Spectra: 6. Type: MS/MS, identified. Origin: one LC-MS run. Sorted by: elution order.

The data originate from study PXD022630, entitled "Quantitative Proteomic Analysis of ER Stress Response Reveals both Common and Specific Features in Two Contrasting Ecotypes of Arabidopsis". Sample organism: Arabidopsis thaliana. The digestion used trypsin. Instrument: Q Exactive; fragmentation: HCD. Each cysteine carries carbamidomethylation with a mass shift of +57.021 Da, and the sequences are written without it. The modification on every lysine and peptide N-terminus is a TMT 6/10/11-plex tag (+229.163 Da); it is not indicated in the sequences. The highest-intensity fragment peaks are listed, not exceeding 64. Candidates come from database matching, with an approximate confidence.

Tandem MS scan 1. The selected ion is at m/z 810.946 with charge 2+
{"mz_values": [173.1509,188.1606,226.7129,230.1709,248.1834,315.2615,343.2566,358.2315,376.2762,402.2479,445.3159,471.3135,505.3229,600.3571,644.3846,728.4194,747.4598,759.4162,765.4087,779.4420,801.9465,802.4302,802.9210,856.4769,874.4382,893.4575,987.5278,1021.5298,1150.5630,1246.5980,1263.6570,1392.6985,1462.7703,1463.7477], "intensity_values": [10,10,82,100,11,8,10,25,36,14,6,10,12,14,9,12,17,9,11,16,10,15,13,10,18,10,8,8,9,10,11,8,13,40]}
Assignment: QLEQQMEEK
Confidence in the match: 0.99
Chemical formula: C63[13C]8H119N15[15N]2O23S; Bond coverage: 8 of 8; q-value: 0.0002; Order not shown by the fragments: none
Fragment ions: {"230.1709": "tag ion", "358.2315": "b1", "376.2762": "y1", "471.3135": "b2", "505.3229": "y2", "600.3571": "b3", "728.4194": "b4", "765.4087": "y4", "801.9465": "precursor-H2O²⁺", "802.4302": "precursor-NH3²⁺", "802.9210": "precursor-NH3²⁺+i", "856.4769": "b5", "893.4575": "y5", "987.5278": "b6", "1021.5298": "y6", "1150.5630": "y7", "1263.6570": "y8"}

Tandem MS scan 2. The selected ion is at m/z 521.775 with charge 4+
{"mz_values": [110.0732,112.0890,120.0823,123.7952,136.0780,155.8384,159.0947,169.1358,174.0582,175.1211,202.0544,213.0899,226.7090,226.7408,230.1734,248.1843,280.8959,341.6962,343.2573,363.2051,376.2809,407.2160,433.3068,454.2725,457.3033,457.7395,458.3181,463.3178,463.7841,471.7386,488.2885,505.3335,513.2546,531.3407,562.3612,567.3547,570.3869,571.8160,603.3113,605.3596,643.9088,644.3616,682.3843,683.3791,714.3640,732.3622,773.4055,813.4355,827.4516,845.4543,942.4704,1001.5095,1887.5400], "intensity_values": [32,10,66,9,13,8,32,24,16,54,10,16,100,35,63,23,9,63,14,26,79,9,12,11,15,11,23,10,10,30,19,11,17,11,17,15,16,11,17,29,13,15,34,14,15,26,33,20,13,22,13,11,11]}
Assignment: HSIDMETPVLEDALER
Confidence in the match: 0.99
Chemical formula: C86[13C]4H147N22[15N]O31S; Bond coverage: 10 of 15; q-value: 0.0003; Order not shown by the fragments: H1-S2, T7-V9, A13-E15
Fragment ions: {"110.0732": "H immonium", "112.0890": "R-NH3 immonium", "175.1211": "y1", "230.1734": "tag ion", "341.6962": "b4²⁺", "407.2160": "b5²⁺", "454.2725": "b2", "471.7386": "b6²⁺", "488.2885": "y4", "513.2546": "b7-H2O²⁺", "567.3547": "b3", "571.8160": "y10²⁺", "603.3113": "y5", "682.3843": "b4", "683.3791": "b4+i", "714.3640": "y6-H2O", "732.3622": "y6", "813.4355": "b5", "827.4516": "y7-H2O", "845.4543": "y7", "942.4704": "b6"}

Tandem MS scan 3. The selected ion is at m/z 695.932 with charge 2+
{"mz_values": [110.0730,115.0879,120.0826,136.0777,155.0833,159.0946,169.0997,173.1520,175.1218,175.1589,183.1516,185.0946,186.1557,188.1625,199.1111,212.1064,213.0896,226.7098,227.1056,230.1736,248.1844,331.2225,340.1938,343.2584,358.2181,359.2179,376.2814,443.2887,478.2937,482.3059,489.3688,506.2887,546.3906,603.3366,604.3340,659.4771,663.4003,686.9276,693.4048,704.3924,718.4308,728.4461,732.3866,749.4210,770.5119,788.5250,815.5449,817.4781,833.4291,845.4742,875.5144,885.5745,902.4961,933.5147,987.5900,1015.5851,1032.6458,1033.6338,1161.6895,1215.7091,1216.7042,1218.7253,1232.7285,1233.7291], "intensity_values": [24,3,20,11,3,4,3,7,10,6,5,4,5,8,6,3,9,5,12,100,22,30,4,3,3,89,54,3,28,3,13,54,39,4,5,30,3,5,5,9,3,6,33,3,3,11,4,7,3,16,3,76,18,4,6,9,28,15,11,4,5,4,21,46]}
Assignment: EFPELGLK
Confidence in the match: 0.99
Chemical formula: C60[13C]8H109N11[15N]2O17; Bond coverage: 7 of 7; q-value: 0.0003; Order not shown by the fragments: none
Fragment ions: {"120.0826": "F immonium", "199.1111": "int PE-CO", "227.1056": "int PE", "230.1736": "tag ion", "331.2225": "a1", "340.1938": "int PEL", "359.2179": "b1", "376.2814": "y1", "443.2887": "y6²⁺", "478.2937": "a2", "489.3688": "y2", "506.2887": "b2", "546.3906": "y3", "603.3366": "b3", "659.4771": "y4", "686.9276": "precursor-H2O²⁺", "704.3924": "a4", "732.3866": "b4", "770.5119": "y5-H2O", "788.5250": "y5", "817.4781": "a5", "845.4742": "b5", "885.5745": "y6", "902.4961": "b6", "987.5900": "a7", "1015.5851": "b7", "1032.6458": "y7", "1033.6338": "y7+i"}

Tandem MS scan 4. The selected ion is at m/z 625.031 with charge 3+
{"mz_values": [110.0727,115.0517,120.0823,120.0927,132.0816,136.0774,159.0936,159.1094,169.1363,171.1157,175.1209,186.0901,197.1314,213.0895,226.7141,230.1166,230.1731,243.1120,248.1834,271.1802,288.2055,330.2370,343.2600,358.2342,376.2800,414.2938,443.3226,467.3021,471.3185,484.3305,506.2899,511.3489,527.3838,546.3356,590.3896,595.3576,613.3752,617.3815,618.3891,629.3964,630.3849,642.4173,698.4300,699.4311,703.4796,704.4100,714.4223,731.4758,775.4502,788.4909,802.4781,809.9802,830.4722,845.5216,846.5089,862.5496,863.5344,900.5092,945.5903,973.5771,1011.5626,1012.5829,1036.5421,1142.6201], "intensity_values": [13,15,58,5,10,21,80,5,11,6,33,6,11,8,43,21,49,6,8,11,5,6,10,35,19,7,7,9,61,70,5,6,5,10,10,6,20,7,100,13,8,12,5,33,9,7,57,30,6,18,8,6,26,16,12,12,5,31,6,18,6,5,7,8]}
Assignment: QLFIGGQWTEPVLR
Confidence in the match: 0.99
Chemical formula: C85[13C]4H138N21[15N]O22; Bond coverage: 12 of 13; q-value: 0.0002; Order not shown by the fragments: P11-V12
Fragment ions: {"115.0517": "int GG", "120.0823": "F immonium", "159.0936": "W immonium", "169.1363": "int PV-CO", "171.1157": "int IG", "175.1209": "y1", "186.0901": "int GQ", "197.1314": "int PV", "230.1731": "tag ion", "243.1120": "int GGQ", "271.1802": "y2-NH3", "288.2055": "y2", "330.2370": "a1", "358.2342": "b1", "443.3226": "a2", "467.3021": "y4-NH3", "471.3185": "b2", "484.3305": "y4", "590.3896": "a3", "595.3576": "y5-H2O", "613.3752": "y5", "618.3891": "b3", "703.4796": "a4", "714.4223": "y6", "731.4758": "b4", "788.4909": "b5", "845.5216": "b6", "900.5092": "y7", "945.5903": "a7", "973.5771": "b7", "1142.6201": "y10"}

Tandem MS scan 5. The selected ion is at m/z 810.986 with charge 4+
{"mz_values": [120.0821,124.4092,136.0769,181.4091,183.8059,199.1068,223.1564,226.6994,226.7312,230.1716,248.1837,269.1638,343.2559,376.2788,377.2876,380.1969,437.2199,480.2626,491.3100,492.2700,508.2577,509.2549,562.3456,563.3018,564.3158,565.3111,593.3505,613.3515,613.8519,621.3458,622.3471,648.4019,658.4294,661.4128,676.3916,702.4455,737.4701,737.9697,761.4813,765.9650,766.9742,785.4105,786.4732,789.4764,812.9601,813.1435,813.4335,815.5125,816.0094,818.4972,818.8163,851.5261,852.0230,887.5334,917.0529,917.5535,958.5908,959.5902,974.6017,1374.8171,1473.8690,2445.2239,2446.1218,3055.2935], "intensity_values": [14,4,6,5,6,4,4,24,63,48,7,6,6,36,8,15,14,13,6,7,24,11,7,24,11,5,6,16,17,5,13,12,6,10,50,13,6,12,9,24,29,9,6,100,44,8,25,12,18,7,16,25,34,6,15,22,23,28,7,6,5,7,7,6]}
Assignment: FDAILPPGQGAIMAVGASKPTVVADK
Confidence in the match: 0.99
Chemical formula: C139[13C]12H249N32[15N]3O40S; Bond coverage: 13 of 25; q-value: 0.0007; Order not shown by the fragments: F1-D2, P6-A14, A17-S18, P20-V22
Fragment ions: {"120.0821": "F immonium", "230.1716": "tag ion", "376.2788": "y1", "377.2876": "y1+i", "380.1969": "int PPGQ", "437.2199": "int PPGQG", "491.3100": "y2", "492.2700": "b2", "508.2577": "int PPGQGA", "509.2549": "int PPGQGA+i", "562.3456": "y3", "563.3018": "b3", "648.4019": "a4", "658.4294": "y8²⁺", "661.4128": "y4", "676.3916": "b4", "737.4701": "y10²⁺", "761.4813": "a5", "765.9650": "y11²⁺", "789.4764": "b5", "815.5125": "y12²⁺", "816.0094": "y12²⁺+i", "958.5908": "y7"}

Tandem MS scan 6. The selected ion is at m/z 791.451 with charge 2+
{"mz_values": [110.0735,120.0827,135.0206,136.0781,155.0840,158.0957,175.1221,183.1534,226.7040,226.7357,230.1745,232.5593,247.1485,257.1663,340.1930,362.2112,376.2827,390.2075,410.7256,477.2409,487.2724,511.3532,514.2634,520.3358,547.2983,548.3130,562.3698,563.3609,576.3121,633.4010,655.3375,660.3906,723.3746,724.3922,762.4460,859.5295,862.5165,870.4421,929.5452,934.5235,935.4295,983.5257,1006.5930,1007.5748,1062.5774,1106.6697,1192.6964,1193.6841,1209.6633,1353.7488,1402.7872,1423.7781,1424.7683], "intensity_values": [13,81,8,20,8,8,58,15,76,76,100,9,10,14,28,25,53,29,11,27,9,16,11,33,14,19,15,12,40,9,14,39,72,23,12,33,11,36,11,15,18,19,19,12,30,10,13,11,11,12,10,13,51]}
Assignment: CSVFPIEFVVR
Confidence in the match: 0.99
Chemical formula: C71[13C]4H117N16[15N]O18S; Bond coverage: 6 of 10; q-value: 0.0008; Order not shown by the fragments: P5-E7, F8-V10
Fragment ions: {"120.0827": "F immonium", "158.0957": "y1-NH3", "175.1221": "y1", "230.1745": "tag ion", "257.1663": "y2-NH3", "340.1930": "int PIE", "362.2112": "a1", "390.2075": "b1", "477.2409": "b2", "520.3358": "y4", "548.3130": "a3", "576.3121": "b3", "723.3746": "b4", "859.5295": "y7", "1006.5930": "y8", "1062.5774": "b7", "1192.6964": "y10", "1193.6841": "y10+i"}